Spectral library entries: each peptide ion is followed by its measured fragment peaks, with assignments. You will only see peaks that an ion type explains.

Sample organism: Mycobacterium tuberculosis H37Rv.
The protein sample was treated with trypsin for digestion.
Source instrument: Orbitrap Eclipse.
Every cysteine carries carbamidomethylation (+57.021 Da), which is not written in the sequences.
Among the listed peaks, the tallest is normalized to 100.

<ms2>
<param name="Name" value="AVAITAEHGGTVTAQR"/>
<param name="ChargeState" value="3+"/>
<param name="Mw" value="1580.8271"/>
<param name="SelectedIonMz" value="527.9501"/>
<x>110.07 112.09 143.12 157.11 157.13 158.09 171.11 175.12 185.13 187.14 197.13 201.12 215.14 242.15 463.74 475.26 563.78 614.30 661.85 670.85 675.37 706.36 732.39 789.42 926.47 1055.53 1126.56</x>
<y>17.49 7.90 100.00 8.49 36.68 14.98 38.99 63.49 10.59 26.14 10.00 14.37 12.31 30.89 64.75 12.78 24.10 63.15 10.89 32.01 13.63 85.75 27.63 93.06 44.32 18.23 17.35</y>
<ion>"Imm-H" "Imm-R-17" "a2" "y1-18" "internal AI-28" "y1-17" "b2" "y1" "internal AI" "internal IT-28" "internal IT-18" "internal TV" "internal IT" "b3" "y9(2+)" "y4" "y11(2+)" "y12(2+)" "y13-18(2+)" "y13(2+)" "y6" "y14(2+)" "y7" "y8" "y9" "y10" "y11"</ion>
</ms2>
Confidence in the match: confident, 99%

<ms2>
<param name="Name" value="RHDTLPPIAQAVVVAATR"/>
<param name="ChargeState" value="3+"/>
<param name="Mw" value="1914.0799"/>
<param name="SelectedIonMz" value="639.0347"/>
<x>110.07 157.13 175.12 185.13 200.10 298.21 312.17 360.69 409.22 418.24 465.76 517.31 565.31 600.83 616.38 623.33 646.89 715.45 786.48 914.54 930.52 985.58 1001.56</x>
<y>8.76 12.66 35.42 10.58 16.58 19.59 13.89 73.78 28.20 17.75 21.19 52.25 35.82 26.98 76.22 100.00 23.27 54.20 55.37 19.42 20.48 27.71 32.74</y>
<ion>"Imm-H" "internal IA-28" "y1" "internal IA" "internal AQ" "internal VVV" "b5(2+)" "b6(2+)" "b7(2+)" "y4" "b8(2+)" "y5" "b10(2+)" "b11(2+)" "y6" "b5" "y13(2+)" "y7" "y8" "y9" "b8" "y10" "b9"</ion>
</ms2>
Confidence in the match: confident, 99%

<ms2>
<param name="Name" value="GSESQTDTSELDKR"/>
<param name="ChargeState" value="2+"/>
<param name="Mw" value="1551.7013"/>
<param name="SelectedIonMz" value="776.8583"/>
<x>117.07 127.05 145.06 175.12 189.09 199.07 216.10 217.08 230.11 256.09 274.10 303.21 317.15 327.13 343.13 345.14 361.14 418.24 471.18 489.19 531.33 532.77 587.79 588.28 631.31 631.80 640.31 660.37 695.82 704.83 747.40 767.85 848.45 945.47 963.47 1046.52 1064.52 1175.56 1192.58 1262.59 1279.62</x>
<y>3.26 11.57 4.81 18.91 3.26 9.25 9.31 8.87 2.82 21.28 5.98 84.72 3.37 7.57 11.74 4.13 10.50 12.34 5.84 5.30 11.61 5.88 5.95 10.85 7.80 7.89 28.03 11.43 6.29 5.79 28.05 23.44 50.44 4.12 59.96 9.40 100.00 12.93 22.13 4.75 22.66</y>
<ion>"a2" "b2-18" "b2" "y1" "internal TS" "internal SE-18" "internal SQ" "internal SE" "internal QT" "b3-18" "b3" "y2" "internal SQT" "internal ESQ-18" "b4-18" "internal ESQ" "b4" "y3" "b5-18" "b5" "y4" "y9(2+)" "y10-18(2+)" "y10-17(2+)" "y11-18(2+)" "y11-17(2+)" "y11(2+)" "y5" "y12-18(2+)" "y12(2+)" "y6" "precursor-18(2+)" "y7" "y8-18" "y8" "y9-18" "y9" "y10-17" "y10" "y11-17" "y11"</ion>
</ms2>
Confidence in the match: confident, 99%